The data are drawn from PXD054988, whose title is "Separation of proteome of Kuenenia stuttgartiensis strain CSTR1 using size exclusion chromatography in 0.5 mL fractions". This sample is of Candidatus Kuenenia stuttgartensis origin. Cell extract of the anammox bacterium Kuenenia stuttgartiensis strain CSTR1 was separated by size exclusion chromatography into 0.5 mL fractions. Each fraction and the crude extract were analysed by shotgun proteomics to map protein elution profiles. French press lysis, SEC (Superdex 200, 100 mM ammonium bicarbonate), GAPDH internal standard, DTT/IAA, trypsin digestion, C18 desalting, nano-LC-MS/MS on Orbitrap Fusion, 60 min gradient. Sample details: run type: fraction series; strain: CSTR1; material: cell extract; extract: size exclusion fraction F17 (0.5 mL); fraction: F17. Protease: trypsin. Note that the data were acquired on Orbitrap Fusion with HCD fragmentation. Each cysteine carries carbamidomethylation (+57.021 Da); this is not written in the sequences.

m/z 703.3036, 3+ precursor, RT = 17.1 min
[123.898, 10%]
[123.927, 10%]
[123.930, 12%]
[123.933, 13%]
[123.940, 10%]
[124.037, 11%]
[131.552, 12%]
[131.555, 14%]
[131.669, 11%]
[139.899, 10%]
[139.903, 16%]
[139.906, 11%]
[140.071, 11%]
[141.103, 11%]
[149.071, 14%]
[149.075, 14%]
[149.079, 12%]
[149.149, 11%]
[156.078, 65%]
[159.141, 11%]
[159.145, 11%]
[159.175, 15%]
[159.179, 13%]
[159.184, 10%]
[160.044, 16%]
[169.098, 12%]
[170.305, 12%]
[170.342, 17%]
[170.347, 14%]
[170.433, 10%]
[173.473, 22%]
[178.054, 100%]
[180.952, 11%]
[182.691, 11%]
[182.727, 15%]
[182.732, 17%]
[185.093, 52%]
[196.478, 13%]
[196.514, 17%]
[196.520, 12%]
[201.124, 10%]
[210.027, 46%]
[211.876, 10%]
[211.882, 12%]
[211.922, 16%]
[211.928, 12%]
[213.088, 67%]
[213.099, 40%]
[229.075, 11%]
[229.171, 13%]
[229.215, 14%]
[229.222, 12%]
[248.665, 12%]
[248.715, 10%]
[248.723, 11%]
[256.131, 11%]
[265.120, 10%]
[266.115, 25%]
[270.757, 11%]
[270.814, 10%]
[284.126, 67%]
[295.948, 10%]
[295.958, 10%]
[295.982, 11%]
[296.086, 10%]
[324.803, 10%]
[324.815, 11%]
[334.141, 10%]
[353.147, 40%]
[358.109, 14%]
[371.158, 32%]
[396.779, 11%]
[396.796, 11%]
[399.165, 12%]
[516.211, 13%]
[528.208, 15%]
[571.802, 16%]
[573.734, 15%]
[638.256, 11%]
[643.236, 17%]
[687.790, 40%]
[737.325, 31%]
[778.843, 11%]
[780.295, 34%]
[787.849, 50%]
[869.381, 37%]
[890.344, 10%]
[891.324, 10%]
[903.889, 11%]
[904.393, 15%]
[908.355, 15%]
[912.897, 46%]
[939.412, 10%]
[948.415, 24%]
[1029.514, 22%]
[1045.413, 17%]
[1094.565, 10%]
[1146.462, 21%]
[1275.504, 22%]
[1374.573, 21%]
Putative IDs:
#1 DPASYTVVETHQHDEGEGH	99%
Elemental formula: C88H126N26O35; Calculated mass: 2106.8879 Da; Mass error: +0.5 ppm; Intensity explained: 51%; Bonds covered: 16 of 18; Taxon: Kuenenia stuttgartiensis; Precursor neutral mass: 2106.889 Da; Residues whose order the peaks leave open: D1-P2, G16-E17
Peak annotations:
  141.103 int. PA-CO
  156.078 y1
  169.098 int. PA
  185.093 a2
  201.124 int. TV
  213.088 b2
  213.099 y2
  256.131 a3
  265.120 int. YT
  266.115 b3-H2O
  284.126 b3
  353.147 b4-H2O
  371.158 b4
  399.165 y4
  516.211 b5-H2O
  528.208 y5
  573.734 y10²⁺
  638.256 y11²⁺
  643.236 y6
  687.790 y12²⁺
  737.325 y13²⁺
  778.843 y14-H2O²⁺
  780.295 y7
  787.849 y14²⁺
  869.381 y15²⁺
  890.344 y8-H2O
  891.324 y8-NH3
  903.889 y16-H2O²⁺
  904.393 y16-H2O²⁺ iso1
  908.355 y8
  912.897 y16²⁺
  939.412 b17-H2O²⁺
  948.415 b17²⁺
  1045.413 y9
  1146.462 y10
  1275.504 y11
  1374.573 y12